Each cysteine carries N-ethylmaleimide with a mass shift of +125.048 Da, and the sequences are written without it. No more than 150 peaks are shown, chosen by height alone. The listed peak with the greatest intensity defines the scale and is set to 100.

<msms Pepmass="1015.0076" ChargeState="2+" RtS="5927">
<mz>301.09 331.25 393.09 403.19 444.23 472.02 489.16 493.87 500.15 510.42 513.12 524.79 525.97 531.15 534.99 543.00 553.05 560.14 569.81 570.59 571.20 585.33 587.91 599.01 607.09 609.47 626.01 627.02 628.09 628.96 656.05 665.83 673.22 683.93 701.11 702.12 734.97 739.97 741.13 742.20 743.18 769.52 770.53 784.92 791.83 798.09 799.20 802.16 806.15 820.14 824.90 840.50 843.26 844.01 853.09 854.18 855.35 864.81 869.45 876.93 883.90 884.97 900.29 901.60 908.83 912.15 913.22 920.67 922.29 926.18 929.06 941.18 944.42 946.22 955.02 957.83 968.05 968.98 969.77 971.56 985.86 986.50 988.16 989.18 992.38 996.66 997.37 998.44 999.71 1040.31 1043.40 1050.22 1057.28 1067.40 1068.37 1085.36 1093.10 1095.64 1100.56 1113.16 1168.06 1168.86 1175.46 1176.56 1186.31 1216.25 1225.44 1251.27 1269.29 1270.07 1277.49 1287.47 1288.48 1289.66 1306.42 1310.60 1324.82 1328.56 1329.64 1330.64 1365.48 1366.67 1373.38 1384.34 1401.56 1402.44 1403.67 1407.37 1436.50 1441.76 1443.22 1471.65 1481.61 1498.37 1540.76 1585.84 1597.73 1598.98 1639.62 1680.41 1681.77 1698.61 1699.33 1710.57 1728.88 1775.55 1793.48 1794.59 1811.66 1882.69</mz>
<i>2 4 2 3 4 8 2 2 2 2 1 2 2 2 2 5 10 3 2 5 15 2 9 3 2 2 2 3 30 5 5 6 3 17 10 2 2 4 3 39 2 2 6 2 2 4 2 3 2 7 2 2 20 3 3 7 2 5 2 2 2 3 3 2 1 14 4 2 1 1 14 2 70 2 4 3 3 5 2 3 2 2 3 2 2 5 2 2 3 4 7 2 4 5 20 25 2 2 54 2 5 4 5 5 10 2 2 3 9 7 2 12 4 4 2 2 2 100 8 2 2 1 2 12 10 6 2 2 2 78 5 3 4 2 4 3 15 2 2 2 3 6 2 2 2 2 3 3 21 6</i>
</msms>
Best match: ANDMGVICGVTTNPSLIAK - secure
Modified residues: only the fixed ones
Calculated monoisotopic mass: 2028.0020 Da
Share of listed intensity explained: 70%
Bond coverage: 16 of 18
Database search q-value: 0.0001
Observed mass: 2028.001 Da
Peaks accounted for:
mz,ion
301.09,b3
331.25,y3
444.23,y4
472.02,b5-NH3
531.15,y5
560.14,a6
571.20,b6-NH3
587.91,b6
628.09,y6
628.96,y6 M+1
673.22,a7
683.93,b7-NH3
701.11,b7
702.12,b7 M+1
742.20,y7
743.18,y7 M+1
843.26,y8
912.15,b8-NH3
913.22,b8-NH3 M+1
929.06,b8
944.42,y9
1043.40,y10
1067.40,b10-H2O
1068.37,b10-NH3
1085.36,b10
1100.56,y11
1186.31,b11
1269.29,b12-H2O
1287.47,b12
1288.48,b12 M+1
1328.56,y12
1329.64,y12 M+1
1384.34,b13-NH3
1401.56,b13
1402.44,b13 M+1
1441.76,y13
1481.61,b14-NH3
1540.76,y14
1597.73,y15
1698.61,b16
1811.66,b17
1882.69,b18

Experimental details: The peptides result from digestion with trypsin. Tandem mass spectra were obtained on Orbitrap Fusion Lumos by means of CID fragmentation. Fragments were measured at unit resolution, so match them within 0.5 m/z.